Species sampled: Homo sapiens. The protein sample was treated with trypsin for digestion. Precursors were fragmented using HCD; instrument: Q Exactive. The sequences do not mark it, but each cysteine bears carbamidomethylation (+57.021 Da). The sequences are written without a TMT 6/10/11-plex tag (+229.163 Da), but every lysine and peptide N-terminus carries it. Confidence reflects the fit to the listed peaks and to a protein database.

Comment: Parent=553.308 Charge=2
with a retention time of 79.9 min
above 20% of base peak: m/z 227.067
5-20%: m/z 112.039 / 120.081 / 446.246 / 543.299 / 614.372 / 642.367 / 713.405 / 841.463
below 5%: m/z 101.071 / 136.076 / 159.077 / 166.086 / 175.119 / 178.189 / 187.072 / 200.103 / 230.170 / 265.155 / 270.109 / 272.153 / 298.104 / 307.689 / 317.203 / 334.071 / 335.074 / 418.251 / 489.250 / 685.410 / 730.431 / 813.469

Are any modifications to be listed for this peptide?
Nope.

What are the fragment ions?
y1+	166.086
y2+	265.155
b1+	317.203
b2+	446.246
b3+	543.299
b4+	642.367
b5+	713.405
b6+	841.463
a2+	418.251
a4+	614.372
a5+	685.410
a6+	813.469
imm. Q	101.071
imm. F	120.081
intact tag	230.170

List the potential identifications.
SEPVAQVF
Confidence: 99%
Competing matches: none found

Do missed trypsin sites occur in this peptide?
The peptide contains none.